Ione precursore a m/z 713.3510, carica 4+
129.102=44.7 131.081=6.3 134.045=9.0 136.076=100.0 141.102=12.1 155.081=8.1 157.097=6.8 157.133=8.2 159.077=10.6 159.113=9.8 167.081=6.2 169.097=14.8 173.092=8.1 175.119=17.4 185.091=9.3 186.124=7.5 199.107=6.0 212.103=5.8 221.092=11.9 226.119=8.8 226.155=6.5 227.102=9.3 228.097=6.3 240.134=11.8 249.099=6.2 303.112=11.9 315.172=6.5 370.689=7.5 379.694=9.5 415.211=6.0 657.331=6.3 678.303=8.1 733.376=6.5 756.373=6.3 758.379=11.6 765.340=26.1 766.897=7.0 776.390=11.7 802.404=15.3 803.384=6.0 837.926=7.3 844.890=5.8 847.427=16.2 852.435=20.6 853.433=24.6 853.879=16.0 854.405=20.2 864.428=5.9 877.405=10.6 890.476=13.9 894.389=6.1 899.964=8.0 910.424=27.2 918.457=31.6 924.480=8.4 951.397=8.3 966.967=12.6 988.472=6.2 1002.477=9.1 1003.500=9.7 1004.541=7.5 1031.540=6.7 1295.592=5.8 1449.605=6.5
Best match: TGRTGTTTAAILTRPGGGETGESTRESAD
Match probability: 99%
Elemental formula: C113H192N38O48 | Matched intensity: 34% | Backbone bonds with an ion: 14 of 28 | Residues whose order the peaks leave open: T1-G2, T4-T8, T13-R14, P15-E19, T24-A28
Explained peaks: b10+ = 918.457, y18++ = 910.424, y7+ = 765.340, b9+ = 847.427, y17++ = 853.879, y19++ = 966.967, b8+ = 776.390, b8-H2O+ = 758.379, b2+ = 159.077, b8-H2O++ = 379.694, y20++ = 1002.477, y1+ = 134.045, y9+ = 951.397, y6+ = 678.303, b19++ = 899.964, b11+ = 1031.540, b3+ = 315.172, y15+ = 1449.605, a2+ = 131.081, b7-H2O+ = 657.331, y8+ = 894.389, b9-H2O++ = 415.211, PGG internal = 212.103, y17-H2O++ = 844.890

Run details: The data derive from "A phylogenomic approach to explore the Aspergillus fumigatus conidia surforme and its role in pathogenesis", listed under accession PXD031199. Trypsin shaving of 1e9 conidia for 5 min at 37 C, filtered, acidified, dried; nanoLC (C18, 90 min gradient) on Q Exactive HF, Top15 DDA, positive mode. Experimental condition: material: conidial surface peptides (trypsin shaving); medium: potato dextrose agar. Enzyme used for proteolysis: trypsin. Mass spectrometer: Q Exactive HF.